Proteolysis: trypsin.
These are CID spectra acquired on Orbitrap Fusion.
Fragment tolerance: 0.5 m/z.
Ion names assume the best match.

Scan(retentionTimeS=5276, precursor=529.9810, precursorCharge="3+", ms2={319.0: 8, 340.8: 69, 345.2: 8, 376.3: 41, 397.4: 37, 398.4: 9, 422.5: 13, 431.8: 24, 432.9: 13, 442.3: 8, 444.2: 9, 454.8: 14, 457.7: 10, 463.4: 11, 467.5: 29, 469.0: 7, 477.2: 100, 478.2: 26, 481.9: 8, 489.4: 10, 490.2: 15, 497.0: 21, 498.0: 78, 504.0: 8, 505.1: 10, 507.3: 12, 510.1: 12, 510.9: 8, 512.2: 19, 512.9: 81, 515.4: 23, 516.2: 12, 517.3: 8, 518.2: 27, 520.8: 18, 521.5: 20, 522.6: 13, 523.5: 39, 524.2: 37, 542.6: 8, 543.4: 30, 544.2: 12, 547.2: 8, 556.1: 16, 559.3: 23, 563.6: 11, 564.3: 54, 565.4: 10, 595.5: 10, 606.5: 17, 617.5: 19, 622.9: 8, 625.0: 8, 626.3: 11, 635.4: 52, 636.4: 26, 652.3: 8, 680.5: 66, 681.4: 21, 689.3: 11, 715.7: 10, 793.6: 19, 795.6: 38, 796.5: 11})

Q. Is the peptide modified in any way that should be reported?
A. Yes, it is modified: a TMT 6/10/11-plex tag on the N-terminus, carbamidomethylation on C6 and a TMT 6/10/11-plex tag on K10.

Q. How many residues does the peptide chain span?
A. The peptide has 10 residues.

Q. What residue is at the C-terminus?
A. Lysine [K].

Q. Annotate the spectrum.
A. 376.3 = y1 +K[TMT6plex] | 564.3 = y3 +ST | 635.4 = y4 +A | 795.6 = y5 +C[Carbamidomethyl] | 454.8 = y6++ +I | 523.5 = y7++ +H | 543.4 = b3 +[TMT6plex]-VTL | 680.5 = b4 +H | 340.8 = b4++ | 793.6 = b5 +I | 397.4 = b5++ | 512.9 = b7++ +C[Carbamidomethyl]A | 504.0 = b7-H2O++ | 515.4 = a3 | 477.2 = y2 or b6++ | 524.2 = prec-H2O+++ | 544.2 = b3 M+1 | 565.4 = y3 M+1 | 636.4 = y4 M+1 | 681.4 = b4 M+1 | 796.5 = y5 M+1

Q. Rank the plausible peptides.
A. [TMT6plex]-VTLHIC[Carbamidomethyl]ASTK[TMT6plex]
P(correct): 0.99

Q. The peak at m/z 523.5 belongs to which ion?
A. The ion at m/z 523.5 is y7++, corresponding to the last 7 residues (HICASTK), charge 2+.

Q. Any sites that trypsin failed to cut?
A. No, none.